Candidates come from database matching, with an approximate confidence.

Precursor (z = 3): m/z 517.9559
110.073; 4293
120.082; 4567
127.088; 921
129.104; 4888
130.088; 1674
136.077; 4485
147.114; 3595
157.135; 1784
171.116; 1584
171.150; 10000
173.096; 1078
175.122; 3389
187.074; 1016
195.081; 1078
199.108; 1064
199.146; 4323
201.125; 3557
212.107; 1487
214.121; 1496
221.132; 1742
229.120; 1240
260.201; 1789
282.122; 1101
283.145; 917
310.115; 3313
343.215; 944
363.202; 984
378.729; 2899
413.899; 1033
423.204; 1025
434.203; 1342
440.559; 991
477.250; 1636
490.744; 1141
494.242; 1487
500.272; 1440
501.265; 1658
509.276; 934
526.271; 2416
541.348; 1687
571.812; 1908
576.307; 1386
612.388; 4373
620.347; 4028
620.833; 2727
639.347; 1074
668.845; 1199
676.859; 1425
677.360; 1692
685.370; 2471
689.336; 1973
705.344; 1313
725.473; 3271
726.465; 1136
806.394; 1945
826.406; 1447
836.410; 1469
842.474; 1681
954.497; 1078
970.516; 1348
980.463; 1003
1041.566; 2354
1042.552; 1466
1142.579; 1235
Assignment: VVNPTAQC(cam)THALLK
Estimated probability: 90%
Precursor error: +14.1 ppm
Matched intensity: 35%
Cleavages seen: 8 of 13
Protein: Glypican-4 (GPC4, O75487)
Observed mass: 1550.846 Da
Specificity: one end was not made by the enzyme
Order taken from the database: C8-L12
Peak annotations:
171.150  a2
129.104  y1-H2O
199.146  b2
110.073  immonium H
620.347  y11 2+
147.114  y1
1041.566  y9
571.812  y10 2+
260.201  y2
677.360  y12 2+
842.474  y7
130.088  y1-NH3
477.250  y8-NH3 2+
970.516  y8
668.845  y12-NH3 2+

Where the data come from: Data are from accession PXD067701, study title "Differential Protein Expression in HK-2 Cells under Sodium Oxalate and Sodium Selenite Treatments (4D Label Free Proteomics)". Species of origin: Homo sapiens. Recorded for this sample: strain: HK-2; material: cells. Enzymatic digestion was performed using trypsin. Acquisition details: instrument Q Exactive, fragmentation HCD.